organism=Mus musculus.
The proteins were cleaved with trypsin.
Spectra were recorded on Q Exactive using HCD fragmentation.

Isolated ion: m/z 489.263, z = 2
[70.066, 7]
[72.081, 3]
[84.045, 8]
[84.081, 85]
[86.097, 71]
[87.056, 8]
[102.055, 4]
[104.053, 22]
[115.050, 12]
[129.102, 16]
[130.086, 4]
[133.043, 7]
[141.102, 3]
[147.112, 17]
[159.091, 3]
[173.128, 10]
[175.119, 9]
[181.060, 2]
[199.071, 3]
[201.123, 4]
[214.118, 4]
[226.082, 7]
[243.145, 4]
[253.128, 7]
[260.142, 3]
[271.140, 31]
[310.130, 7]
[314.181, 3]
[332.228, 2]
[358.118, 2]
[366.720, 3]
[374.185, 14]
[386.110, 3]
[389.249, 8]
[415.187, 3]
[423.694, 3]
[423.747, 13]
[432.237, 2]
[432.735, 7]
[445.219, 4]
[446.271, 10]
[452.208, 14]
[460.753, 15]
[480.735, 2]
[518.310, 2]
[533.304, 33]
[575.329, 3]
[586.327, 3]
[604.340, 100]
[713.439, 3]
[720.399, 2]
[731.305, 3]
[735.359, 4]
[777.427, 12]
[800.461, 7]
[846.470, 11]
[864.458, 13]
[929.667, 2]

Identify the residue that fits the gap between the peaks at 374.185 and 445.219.
The gap equals 71.034 and corresponds to alanine (A), which has a residue mass of 71.037.

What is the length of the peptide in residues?
It contains 8 residues.

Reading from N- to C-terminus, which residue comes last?
R, arginine.

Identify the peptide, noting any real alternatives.
MK(+114.04)ASGTLR (99%)

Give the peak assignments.
604.340: y6, 86.097: immonium L/I, 533.304: y5, 104.053: immonium M, 374.185: b2, 423.747: y7²⁺, 846.470: y7, 446.271: y4, 175.119: y1, 389.249: y3, 445.219: b3, 586.327: y6-H2O, 314.181: K(+114.04)A internal

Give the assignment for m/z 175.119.
m/z 175.119 is assigned as y1, that is, the last residue (R), charge 1+.